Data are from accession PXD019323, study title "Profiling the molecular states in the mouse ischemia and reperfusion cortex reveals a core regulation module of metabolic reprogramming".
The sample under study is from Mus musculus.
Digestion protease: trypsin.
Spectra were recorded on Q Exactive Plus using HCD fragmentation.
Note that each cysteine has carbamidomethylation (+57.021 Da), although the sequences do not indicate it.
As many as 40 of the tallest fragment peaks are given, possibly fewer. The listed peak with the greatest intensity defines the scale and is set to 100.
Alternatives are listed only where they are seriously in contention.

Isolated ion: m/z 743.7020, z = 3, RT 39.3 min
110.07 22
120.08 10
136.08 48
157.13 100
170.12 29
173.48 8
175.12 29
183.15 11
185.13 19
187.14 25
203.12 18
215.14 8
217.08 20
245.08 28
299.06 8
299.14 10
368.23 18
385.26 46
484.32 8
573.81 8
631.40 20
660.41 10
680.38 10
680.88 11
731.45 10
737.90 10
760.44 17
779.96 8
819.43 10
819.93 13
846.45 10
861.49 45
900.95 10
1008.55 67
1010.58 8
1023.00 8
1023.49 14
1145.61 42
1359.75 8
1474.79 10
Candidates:
- ALDEYYDK[+86.0368]HFTEFVPLR (0.90)
Mods: hydroxyisobutyrylation on K8; Calculated mass: 2228.0790 Da; Precursor error: +2.3 ppm; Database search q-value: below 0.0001; From protein: V-type proton ATPase catalytic subunit A (Atp6v1a, P50516); Position in protein: 460-476; Species: Mus musculus; Measured neutral mass: 2228.084 Da; Order taken from the database: A1-L2, D3-E4, P15-L16
Fragment annotation:
110.07 22 immonium H
120.08 10 immonium F
136.08 48 immonium Y
157.13 100 a2
170.12 29 ?
173.48 8 ?
175.12 29 y1
183.15 11 ?
185.13 19 b2
187.14 25 ?
203.12 18 ?
215.14 8 ?
217.08 20 internal DE-CO
245.08 28 internal DE
299.06 8 ?
299.14 10 ?
368.23 18 y3-NH3
385.26 46 y3
484.32 8 y4
573.81 8 ?
631.40 20 y5
660.41 10 ?
680.38 10 y10++
680.88 11 y10++ M+1
731.45 10 ?
737.90 10 y11++
760.44 17 y6
779.96 8 ?
819.43 10 y12++
819.93 13 y12++ M+1
846.45 10 ?
861.49 45 y7
900.95 10 y13++
1008.55 67 y8
1010.58 8 ?
1023.00 8 y15++
1023.49 14 ?
1145.61 42 y9
1359.75 8 y10
1474.79 10 y11